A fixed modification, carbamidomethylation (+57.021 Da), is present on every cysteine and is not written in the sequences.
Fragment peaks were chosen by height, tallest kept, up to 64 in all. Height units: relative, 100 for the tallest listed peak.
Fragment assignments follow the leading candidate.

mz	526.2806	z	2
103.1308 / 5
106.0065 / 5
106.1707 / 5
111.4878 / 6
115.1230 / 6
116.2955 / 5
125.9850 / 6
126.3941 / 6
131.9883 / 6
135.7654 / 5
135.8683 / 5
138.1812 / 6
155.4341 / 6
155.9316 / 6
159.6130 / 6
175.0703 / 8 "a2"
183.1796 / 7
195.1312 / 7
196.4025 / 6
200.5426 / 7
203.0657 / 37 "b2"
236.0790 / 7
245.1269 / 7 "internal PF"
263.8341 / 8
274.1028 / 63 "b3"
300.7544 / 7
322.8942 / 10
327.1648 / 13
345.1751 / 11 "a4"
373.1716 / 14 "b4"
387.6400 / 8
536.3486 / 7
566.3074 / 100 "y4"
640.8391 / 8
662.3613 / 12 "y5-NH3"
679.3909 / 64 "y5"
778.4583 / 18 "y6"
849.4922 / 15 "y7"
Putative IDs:
1. SDAVLPFFR	0.99
PTMs: none
Formula: C50H74N12O13
Precursor error: -3.0 ppm
Matched intensity: 66%
Bonds covered: 4 of 8
Source protein: SusC-like TonB-dependent receptor (Fjoh_4814, A5FAF5)
Observed mass: 1050.547 Da

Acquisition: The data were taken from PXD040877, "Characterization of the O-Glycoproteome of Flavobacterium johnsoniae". Organism: Flavobacterium johnsoniae UW101. The sample: strain: UW101; extract: SDS-PAGE gel bands, trypsin digest. Protease used: trypsin. Acquired on Orbitrap Fusion Lumos.